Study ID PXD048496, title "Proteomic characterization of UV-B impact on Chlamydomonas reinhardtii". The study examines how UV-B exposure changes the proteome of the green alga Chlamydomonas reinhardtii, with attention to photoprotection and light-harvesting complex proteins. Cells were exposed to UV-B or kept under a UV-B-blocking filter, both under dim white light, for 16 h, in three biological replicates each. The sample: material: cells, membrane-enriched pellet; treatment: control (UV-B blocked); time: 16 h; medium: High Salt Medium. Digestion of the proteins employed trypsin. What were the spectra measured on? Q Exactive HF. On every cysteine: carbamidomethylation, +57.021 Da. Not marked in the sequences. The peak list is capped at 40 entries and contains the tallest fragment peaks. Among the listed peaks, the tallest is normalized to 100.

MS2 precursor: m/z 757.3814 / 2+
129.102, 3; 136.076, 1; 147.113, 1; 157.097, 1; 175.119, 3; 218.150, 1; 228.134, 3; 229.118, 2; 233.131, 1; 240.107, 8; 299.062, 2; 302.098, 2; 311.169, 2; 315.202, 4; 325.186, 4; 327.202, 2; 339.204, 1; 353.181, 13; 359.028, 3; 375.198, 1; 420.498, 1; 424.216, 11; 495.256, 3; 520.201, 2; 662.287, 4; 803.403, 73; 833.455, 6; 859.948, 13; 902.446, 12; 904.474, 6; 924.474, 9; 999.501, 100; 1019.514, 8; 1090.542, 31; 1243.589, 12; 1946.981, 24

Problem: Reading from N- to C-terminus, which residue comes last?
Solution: Lysine, K.

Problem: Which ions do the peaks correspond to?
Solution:
m/z 147.11: y1
m/z 218.15: y2
m/z 315.20: y3
m/z 833.46: y8
m/z 904.47: y9
m/z 1019.51: y10
m/z 1090.54: y11
m/z 353.18: b3
m/z 424.22: b4
m/z 495.26: b5
m/z 129.10: y1-18
m/z 325.19: a3
m/z 302.10: DAD internal

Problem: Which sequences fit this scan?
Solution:
#1 (-17.03)-QQLAADADFAGKPAK, probability 90%

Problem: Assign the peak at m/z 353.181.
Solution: The ion b3 gives the peak at m/z 353.181; it corresponds to the first 3 residues (QQL), charge 1+.

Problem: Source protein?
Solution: Elongation factor Ts, mitochondrial (EFTS, A0A2K3DA57), residues 300 to 314.